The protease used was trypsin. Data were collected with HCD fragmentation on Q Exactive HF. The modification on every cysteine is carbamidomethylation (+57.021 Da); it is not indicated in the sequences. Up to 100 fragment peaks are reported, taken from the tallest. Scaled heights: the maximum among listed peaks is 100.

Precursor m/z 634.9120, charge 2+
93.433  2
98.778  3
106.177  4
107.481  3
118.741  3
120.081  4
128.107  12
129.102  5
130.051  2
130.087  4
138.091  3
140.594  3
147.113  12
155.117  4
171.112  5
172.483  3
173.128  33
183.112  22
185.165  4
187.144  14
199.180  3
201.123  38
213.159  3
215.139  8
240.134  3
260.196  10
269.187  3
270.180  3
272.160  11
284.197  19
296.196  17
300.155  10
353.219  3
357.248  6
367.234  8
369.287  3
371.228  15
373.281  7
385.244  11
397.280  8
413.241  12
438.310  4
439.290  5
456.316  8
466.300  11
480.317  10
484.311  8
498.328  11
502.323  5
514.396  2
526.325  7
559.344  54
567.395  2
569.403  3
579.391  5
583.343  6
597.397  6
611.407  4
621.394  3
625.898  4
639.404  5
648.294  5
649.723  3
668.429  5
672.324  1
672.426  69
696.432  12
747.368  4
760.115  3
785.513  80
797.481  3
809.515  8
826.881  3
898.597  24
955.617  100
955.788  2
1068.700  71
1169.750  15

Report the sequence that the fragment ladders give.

The precursor ion (m/z 634.9120, charge 2+) has a neutral mass of 1267.809 Da.

The y series goes from the C-terminus, and its starting value is water plus a proton (19.018):
y1 147.113: +128.095 = K
y2 260.196: +113.083 = L/I
y3 373.281: +113.085 = L/I
y4 502.323: +129.042 = E
y5 559.344: +57.021 = G
y6 672.426: +113.082 = L/I
y7 785.513: +113.087 = L/I
y8 898.597: +113.084 = L/I
y9 955.617: +57.020 = G
y10 1068.700: +113.083 = L/I
y11 1169.750: +101.050 = T
From the last y ion to the intact peptide (MH+): 99.07 = V

We read the b series from the N-terminus, starting from a proton (1.007):
b2 201.123: +200.116 = perhaps L/I + S, or T + V (order unknown)
b4 371.228: +170.105 = perhaps A + V, or G + L/I (order unknown)
b5 484.311: +113.083 = L/I
b6 597.397: +113.086 = L/I

Matched to VTLGLLIGEIIK, 1267.812 Da calc. Telling L from I takes more than these masses.

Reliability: 99%
Peak labels: 147.113 [y1+], 260.196 [y2+], 373.281 [y3+], 502.323 [y4+], 559.344 [y5+], 672.426 [y6+], 785.513 [y7+], 898.597 [y8+], 955.617 [y9+], 1068.700 [y10+], 1169.750 [y11+], 201.123 [b2+], 371.228 [b4+], 484.311 [b5+], 597.397 [b6+], 129.102 [y1-H2O+], 130.087 [y1-NH3+], 183.112 [b2-H2O+], 296.196 [b3-H2O+], 353.219 [b4-H2O+], 466.300 [b5-H2O+], 579.391 [b6-H2O+], 173.128 [a2+], 456.316 [a5+], 569.403 [a6+], 171.112 [internal LG], 187.144 [internal TL-CO], 215.139 [internal TL], 272.160 [internal TLG], 284.197 [internal LGL], 300.155 [internal IGE], 385.244 [internal TLGL], 397.280 [internal LGLL], 413.241 [internal LIGE]